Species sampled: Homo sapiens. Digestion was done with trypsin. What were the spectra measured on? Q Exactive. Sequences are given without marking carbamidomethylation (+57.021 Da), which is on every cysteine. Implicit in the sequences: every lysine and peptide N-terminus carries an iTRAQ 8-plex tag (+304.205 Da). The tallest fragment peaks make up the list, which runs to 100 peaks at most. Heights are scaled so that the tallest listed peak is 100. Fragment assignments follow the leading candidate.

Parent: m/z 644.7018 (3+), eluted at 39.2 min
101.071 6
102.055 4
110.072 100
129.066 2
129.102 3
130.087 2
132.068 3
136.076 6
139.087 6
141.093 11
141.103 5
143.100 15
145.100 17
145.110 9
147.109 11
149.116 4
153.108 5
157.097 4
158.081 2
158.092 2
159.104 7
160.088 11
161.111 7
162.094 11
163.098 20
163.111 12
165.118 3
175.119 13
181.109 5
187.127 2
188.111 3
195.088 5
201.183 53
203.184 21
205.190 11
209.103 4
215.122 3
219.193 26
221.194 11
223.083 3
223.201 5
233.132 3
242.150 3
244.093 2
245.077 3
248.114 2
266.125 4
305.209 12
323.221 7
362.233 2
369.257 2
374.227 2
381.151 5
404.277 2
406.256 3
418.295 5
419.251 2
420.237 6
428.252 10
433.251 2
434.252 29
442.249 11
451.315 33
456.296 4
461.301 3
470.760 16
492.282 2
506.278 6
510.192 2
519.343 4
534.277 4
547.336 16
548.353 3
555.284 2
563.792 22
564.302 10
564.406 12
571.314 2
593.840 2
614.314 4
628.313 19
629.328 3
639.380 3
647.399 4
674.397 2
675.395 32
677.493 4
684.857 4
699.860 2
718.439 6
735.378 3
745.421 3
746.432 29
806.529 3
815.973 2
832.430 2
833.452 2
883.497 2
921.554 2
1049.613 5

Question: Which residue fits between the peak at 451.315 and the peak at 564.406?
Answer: Spacing 113.091 -> leucine or isoleucine (L/I), residue mass 113.084.

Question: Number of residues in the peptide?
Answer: Residues: 12.

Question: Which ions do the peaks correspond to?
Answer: 451.315 [y1], 564.406 [y2], 677.493 [y3], 806.529 [y4], 921.554 [y5], 1049.613 [y7], 593.840 [y8^2], 434.252 [b1], 547.336 [b2], 675.395 [b3], 746.432 [b4], 883.497 [b5], 442.249 [b5^2], 470.760 [b6^2], 506.278 [b7^2], 563.792 [b8^2], 628.313 [b9^2], 684.857 [b10^2], 433.251 [b5-H2O^2], 555.284 [b8-NH3^2], 406.256 [a1], 519.343 [a2], 647.399 [a3], 718.439 [a4], 129.066 [int GA], 181.109 [int AH-CO], 195.088 [int HG], 209.103 [int AH], 242.150 [int LQ], 244.093 [int GAD], 245.077 [int DE], 266.125 [int AHG], 381.151 [int HGAD], 101.071 [Imm-Q], 102.055 [Imm-E], 110.072 [Imm-H]

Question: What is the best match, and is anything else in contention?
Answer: ELQAHGADELLK [almost certain]

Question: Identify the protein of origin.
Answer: Actin-related protein 2/3 complex subunit 2 (ARPC2, O15144), residues 66 to 77.

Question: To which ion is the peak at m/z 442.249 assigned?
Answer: You are looking at b5^2 at m/z 442.249, which corresponds to the first 5 residues (ELQAH), charge 2+.

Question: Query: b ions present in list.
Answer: b1, b2, b3, b4, b5, b6, b7, b8, b9 and b10.

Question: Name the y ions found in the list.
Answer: y1, y2, y3, y4, y5, y7 and y8.